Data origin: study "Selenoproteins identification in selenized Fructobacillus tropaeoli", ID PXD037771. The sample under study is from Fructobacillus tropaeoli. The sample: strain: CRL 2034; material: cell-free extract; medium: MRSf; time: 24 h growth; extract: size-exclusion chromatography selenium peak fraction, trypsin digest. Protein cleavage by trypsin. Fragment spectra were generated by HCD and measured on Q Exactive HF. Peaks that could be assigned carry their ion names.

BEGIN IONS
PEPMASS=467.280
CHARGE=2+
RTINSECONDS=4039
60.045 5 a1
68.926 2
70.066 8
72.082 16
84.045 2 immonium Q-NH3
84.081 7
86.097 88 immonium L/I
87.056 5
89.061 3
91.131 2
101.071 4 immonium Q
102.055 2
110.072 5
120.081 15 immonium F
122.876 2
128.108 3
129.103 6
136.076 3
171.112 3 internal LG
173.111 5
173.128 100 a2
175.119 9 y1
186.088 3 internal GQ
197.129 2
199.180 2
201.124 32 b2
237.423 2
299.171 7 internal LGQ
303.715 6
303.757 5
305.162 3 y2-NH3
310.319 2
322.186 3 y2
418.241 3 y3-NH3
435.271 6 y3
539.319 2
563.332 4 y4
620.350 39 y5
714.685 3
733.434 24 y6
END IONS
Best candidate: SLLGQLFR
Conf.: 99%
Explained intensity: 79%
Cleavages seen: 6 of 7
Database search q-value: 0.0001
From protein: Diadenylate cyclase (dacA, A0A3F3H005)
Residues the ladder does not order: S1-L2